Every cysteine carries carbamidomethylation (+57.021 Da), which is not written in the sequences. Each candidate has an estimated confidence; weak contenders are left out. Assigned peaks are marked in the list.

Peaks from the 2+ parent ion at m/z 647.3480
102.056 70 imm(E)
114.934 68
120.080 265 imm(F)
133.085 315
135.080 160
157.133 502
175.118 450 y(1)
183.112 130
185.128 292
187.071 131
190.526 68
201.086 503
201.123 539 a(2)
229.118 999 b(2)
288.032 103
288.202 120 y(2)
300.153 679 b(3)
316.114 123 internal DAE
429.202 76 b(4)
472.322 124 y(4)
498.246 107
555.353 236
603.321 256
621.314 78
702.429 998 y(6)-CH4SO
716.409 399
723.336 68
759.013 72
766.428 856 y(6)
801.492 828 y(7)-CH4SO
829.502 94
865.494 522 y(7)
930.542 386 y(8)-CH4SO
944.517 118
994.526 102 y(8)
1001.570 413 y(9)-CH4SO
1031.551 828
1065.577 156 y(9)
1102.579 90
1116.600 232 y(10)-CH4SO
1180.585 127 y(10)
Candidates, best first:
1. LDAEVFM[+15.9949]ALLR (99%)
Modified residues: oxidation on M7
Elemental formula: C58H96N14O17S
Calculated mass: 1292.6799 Da
Mass error: +1.2 ppm
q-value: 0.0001
Protein: Carabin (TBC1D10C, Q8IV04)

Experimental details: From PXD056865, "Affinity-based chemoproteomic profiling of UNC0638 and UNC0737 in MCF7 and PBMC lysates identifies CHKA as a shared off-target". In terms of species, the sample is from Homo sapiens. Recorded for this sample: strain: peripheral blood mononuclear cells; material: whole cell lysate; extract: affinity pull-down on immobilised UNC0965 (biotinylated UNC0638). The proteins were cleaved with trypsin. Instrument used: Q Exactive. Where isotope peaks gave a fragment's charge, it was converted to its singly charged m/z.